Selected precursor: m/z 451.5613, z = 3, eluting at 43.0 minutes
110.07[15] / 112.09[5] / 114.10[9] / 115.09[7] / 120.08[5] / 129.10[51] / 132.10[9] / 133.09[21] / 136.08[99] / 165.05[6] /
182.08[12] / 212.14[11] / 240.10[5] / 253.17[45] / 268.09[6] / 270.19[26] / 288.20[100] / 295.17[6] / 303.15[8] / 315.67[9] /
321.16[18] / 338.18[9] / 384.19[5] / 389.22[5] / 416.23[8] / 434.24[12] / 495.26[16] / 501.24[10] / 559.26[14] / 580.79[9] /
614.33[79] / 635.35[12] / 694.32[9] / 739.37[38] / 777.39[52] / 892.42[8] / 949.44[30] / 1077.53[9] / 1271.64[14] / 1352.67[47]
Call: KM(+15.99)KGDYYRYL - 0.99
Calculated monoisotopic mass: 1351.6595 Da
Error: +1.9 ppm
Share of listed intensity explained: 44%
Bonds covered: 7 of 9
Neutral mass: 1351.662 Da
Residues whose order the peaks leave open: K1-M2, Y7-R8
Peak identities: 112.09 R-NH3 immonium | 132.10 y(1) | 136.08 Y immonium | 212.14 b(2)-CH4SO | 295.17 y(2) | 434.24 y(3)-NH3 | 559.26 b(5)-NH3 | 614.33 y(4) | 777.39 y(5) | 892.42 y(6) | 949.44 y(7) | 1077.53 y(8) | 1352.67 prec

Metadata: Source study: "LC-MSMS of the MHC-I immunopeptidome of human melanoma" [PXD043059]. Origin (species): Homo sapiens. Protease treatment was omitted before the peptides were measured. The mass spectrometer was orbitrap.